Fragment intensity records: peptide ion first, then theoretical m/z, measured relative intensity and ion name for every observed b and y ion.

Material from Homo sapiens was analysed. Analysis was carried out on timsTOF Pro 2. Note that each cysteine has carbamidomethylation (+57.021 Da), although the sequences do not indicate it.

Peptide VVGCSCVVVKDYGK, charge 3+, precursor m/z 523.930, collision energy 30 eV
256.166	93	b3
367.198	115	y3
404.732	78	y7^2
416.196	42	b4
454.266	75	y8^2
482.225	251	y4
503.228	92	b5
534.281	56	y9^2
577.797	260	y10^2
602.297	47	b11^2
610.320	452	y5
657.813	148	y11^2
663.259	103	b6
686.323	999	y12^2
709.388	287	y6
735.858	273	y13^2
762.327	46	b7
808.456	148	y7
861.396	50	b8
907.525	194	y8
960.464	36	b9
1067.555	58	y9
1154.587	98	y10
1314.618	34	y11
1371.640	59	y12

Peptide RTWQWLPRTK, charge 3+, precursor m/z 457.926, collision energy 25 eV
248.160	38	y2
379.690	230	b5^2
404.262	999	y3
444.235	440	b3
501.314	914	y4
572.294	922	b4
613.333	713	b9^2
614.398	487	y5
758.373	687	b5
800.478	491	y6
871.457	337	b6
928.536	286	y7

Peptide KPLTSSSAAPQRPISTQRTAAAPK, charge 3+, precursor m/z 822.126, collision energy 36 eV
170.123	69	b3^2
226.155	680	b2
527.319	389	b5
612.838	354	b12^2
843.457	305	b9
1013.045	846	y20^2
1063.569	999	y21^2
1120.111	520	y22^2
1168.638	506	y23^2

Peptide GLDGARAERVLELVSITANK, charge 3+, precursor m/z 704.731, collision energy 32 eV
261.156	483	y2
332.193	873	y3
433.241	721	y4
513.278	834	b10^2
570.299	721	b6
633.357	715	y6
641.337	476	b7
671.906	344	y12^2
690.883	549	b13^2
732.425	695	y7
740.418	708	b14^2
770.379	642	b8
771.946	774	y14^2
783.934	675	b15^2
840.476	794	b16^2
890.999	754	b17^2
926.518	324	b18^2
974.552	337	y9
983.539	999	b19^2